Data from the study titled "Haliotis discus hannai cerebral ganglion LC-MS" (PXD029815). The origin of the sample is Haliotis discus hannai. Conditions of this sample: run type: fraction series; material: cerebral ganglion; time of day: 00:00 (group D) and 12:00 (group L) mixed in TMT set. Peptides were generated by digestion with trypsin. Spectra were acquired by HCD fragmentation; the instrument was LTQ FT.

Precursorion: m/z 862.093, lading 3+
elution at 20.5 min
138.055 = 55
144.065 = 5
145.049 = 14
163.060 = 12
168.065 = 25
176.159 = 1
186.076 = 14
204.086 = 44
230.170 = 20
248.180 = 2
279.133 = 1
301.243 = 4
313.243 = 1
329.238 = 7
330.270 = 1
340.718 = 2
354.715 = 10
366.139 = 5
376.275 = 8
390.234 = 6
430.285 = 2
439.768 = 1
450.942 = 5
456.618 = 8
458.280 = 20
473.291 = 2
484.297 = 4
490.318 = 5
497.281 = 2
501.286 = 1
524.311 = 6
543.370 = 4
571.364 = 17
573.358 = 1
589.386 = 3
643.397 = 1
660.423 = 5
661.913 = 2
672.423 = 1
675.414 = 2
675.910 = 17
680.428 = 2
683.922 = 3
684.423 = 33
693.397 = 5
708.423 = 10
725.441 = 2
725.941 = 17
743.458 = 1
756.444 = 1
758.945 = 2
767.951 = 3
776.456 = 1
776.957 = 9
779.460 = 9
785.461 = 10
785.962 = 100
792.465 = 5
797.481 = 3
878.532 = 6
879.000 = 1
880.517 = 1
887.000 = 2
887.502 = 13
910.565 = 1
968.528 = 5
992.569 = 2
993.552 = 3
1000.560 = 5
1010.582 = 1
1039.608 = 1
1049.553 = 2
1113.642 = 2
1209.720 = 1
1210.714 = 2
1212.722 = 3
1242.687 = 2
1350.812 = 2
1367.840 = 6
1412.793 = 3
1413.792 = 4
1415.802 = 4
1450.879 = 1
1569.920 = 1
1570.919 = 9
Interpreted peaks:
* 376.28 = y1 +K(tmt)
* 490.32 = y2 +N
* 589.39 = y3 +V
* 660.42 = y4 +A
* 797.48 = y5 +H
* 910.57 = y6 +I
* 1039.61 = y7 +E
* 329.24 = b1 +(tmt)-V
* 458.28 = b2 +E
* 571.36 = b3 +I
* 708.42 = b4 +H
* 354.72 = b4^2+
* 779.46 = b5 +A
* 390.23 = b5^2+
* 878.53 = b6 +V
* 439.77 = b6^2+
* 992.57 = b7 +N
* 473.29 = y2-17
* 643.40 = y4-17
* 301.24 = a1
* 430.29 = a2
* 543.37 = a3
* 680.43 = a4
* 138.06 = HexNAc fragment oxonium
* 144.07 = HexNAc fragment oxonium
* 168.07 = HexNAc-2H2O oxonium
* 186.08 = HexNAc-H2O oxonium
* 204.09 = HexNAc oxonium
* 366.14 = HexHexNAc oxonium
* 456.62 = Y0^3+
* 524.31 = Y1^3+
* 684.42 = Y0^2+
* 785.96 = Y1^2+
* 887.50 = Y2^2+
* 968.53 = Y3^2+
* 1049.55 = Y4^2+
* 1367.84 = Y0
* 1570.92 = Y1
* 230.17 = intact tag
Interpretation: (tmt)-VEIHAVN(HexNAc2Hex5)K(tmt)
Confidence in the match: 0.90
Close rivals: none
PTMs: a TMT 6/10/11-plex tag on the N-terminus, an N-glycan of composition HexNAc2Hex5 on N7 and a TMT 6/10/11-plex tag on K8
Formula: C102[13C]8H184N16[15N]2O51
Matched intensity: 74%
Protein: Hemocyanin type 2 (A0A7R6MNQ8)
Measured neutral mass: 2583.257 Da